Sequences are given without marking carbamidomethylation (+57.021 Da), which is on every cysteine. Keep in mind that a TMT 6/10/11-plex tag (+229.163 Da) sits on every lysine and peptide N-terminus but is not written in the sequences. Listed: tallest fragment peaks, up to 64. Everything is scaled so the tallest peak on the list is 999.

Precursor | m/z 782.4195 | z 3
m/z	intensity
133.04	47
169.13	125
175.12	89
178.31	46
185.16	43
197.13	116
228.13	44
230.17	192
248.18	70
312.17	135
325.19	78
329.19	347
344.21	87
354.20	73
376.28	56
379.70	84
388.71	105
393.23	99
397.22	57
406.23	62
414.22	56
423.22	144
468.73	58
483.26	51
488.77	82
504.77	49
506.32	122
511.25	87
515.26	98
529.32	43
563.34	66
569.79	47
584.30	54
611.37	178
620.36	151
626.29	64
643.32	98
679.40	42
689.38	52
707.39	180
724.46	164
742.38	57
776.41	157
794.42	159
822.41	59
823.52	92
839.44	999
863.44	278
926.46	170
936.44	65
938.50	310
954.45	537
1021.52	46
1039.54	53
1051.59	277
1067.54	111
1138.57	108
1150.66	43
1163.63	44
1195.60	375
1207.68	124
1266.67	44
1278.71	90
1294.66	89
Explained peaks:
- 175.12: y1 +R
- 329.19: y3 +PG
- 515.26: y5 +GE
- 643.32: y6 +Q
- 742.38: y7 +V
- 839.44: y8 +P
- 938.50: y9 +V
- 1051.59: y10 +L
- 1150.66: y11 +V
- 1207.68: y12 +G
- 1278.71: y13 +A
- 776.41: y15++ +CI
- 863.44: y17++ +SS
- 393.23: b1 +Y
- 506.32: b2 +L
- 563.34: b3 +G
- 620.36: b4 +G
- 707.39: b5 +S
- 794.42: b6 +S
- 954.45: b7 +C
- 1067.54: b8 +I
- 1138.57: b9 +A
- 1195.60: b10 +G
- 1294.66: b11 +V
- 312.17: y3-NH3
- 626.29: y6-NH3
- 822.41: y8-NH3
- 689.38: b5-H2O
- 936.44: b7-H2O
- 679.40: a5
- 926.46: a7
- 1039.54: a8
- 1266.67: a11
- 169.13: internal VP-CO
- 197.13: internal VP
- 228.13: internal VQ
- 325.19: internal PVQ
- 511.25: internal PVQGE
- 133.04: immonium C(cam)
- 230.17: whole tag
Possible peptides:
* YLGGSSCIAGVLVPVQGEPGR (99%)
Modified residues: only the fixed ones | Theoretical neutral mass: 2344.2412 Da | Matched intensity: 78% | Organism: Mus musculus | Order not shown by the fragments: G17-E18, P19-G20

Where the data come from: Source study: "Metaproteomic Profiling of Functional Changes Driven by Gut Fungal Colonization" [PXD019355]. Biological source: Mus musculus. The sample: material: jejunal tissue. The digesting enzyme was trypsin. Mass spectrometer Orbitrap Fusion Lumos, fragmentation HCD.